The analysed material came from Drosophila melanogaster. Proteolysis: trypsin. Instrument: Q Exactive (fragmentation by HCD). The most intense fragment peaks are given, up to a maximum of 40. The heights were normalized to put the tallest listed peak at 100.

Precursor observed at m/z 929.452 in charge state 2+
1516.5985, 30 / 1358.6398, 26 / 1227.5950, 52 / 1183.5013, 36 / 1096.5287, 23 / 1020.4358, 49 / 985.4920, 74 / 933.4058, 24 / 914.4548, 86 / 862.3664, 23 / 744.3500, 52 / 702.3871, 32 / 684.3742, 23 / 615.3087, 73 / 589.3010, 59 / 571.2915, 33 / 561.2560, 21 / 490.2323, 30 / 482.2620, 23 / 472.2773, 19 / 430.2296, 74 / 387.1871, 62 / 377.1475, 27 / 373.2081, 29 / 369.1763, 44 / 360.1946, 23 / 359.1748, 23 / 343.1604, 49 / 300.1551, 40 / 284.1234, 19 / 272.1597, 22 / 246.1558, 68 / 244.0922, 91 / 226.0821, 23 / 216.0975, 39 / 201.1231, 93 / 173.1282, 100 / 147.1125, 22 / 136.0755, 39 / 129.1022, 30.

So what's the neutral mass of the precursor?
A neutral mass of 1856.889 Da follows from (m/z − 1.00728) × 2.

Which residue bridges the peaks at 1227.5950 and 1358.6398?
The residue matching the gap of 131.0448 is methionine (M), residue mass 131.0405.

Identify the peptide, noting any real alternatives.
SIADLMNQAGIEGQGPEK
Match probability: 99%

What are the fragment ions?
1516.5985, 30 n/a / 1358.6398, 26 y13 / 1227.5950, 52 y12 / 1183.5013, 36 n/a / 1096.5287, 23 n/a / 1020.4358, 49 n/a / 985.4920, 74 y10 / 933.4058, 24 n/a / 914.4548, 86 y9 / 862.3664, 23 n/a / 744.3500, 52 y7 / 702.3871, 32 n/a / 684.3742, 23 n/a / 615.3087, 73 y6 / 589.3010, 59 n/a / 571.2915, 33 n/a / 561.2560, 21 n/a / 490.2323, 30 n/a / 482.2620, 23 b5-18 / 472.2773, 19 n/a / 430.2296, 74 y4 / 387.1871, 62 b4 / 377.1475, 27 n/a / 373.2081, 29 y3 / 369.1763, 44 b4-18 / 360.1946, 23 n/a / 359.1748, 23 internal LMN / 343.1604, 49 n/a / 300.1551, 40 internal IAD / 284.1234, 19 internal GPE / 272.1597, 22 b3 / 246.1558, 68 n/a / 244.0922, 91 n/a / 226.0821, 23 n/a / 216.0975, 39 n/a / 201.1231, 93 b2 / 173.1282, 100 a2 / 147.1125, 22 y1 / 136.0755, 39 n/a / 129.1022, 30 y1-18.

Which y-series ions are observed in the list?
y1, y3, y4, y6, y7, y9, y10, y12 and y13.

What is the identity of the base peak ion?
m/z: 173.1282 | Ion: a2 | Description: the first 2 residues (SI), charge 1+, minus CO